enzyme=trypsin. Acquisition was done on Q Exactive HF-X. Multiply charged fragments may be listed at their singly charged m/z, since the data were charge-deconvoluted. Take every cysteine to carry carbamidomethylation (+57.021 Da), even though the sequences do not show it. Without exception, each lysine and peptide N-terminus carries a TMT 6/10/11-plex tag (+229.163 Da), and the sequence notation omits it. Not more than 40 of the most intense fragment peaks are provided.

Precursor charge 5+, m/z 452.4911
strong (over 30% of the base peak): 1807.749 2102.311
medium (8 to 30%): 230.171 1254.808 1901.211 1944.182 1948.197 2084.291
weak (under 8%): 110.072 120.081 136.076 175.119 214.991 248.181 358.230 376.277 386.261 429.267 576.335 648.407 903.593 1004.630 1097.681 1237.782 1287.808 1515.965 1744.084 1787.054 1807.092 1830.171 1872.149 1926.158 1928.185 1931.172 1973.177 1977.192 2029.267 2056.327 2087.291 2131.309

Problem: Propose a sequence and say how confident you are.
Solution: QAFAKPKGPGGKR (99%)

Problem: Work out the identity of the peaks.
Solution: 175.119: y1, 1254.808: y8, 1830.171: y11, 1901.211: y12, 358.230: b1, 429.267: b2, 576.335: b3, 1004.630: b5, 1515.965: b8, 1237.782: y8-NH3, 120.081: F immonium, 230.171: cleaved tag

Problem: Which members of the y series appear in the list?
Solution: y1, y8, y11 and y12.

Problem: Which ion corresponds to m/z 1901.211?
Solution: The ion y12 accounts for m/z 1901.211: the last 12 residues (AFAKPKGPGGKR), charge 1+.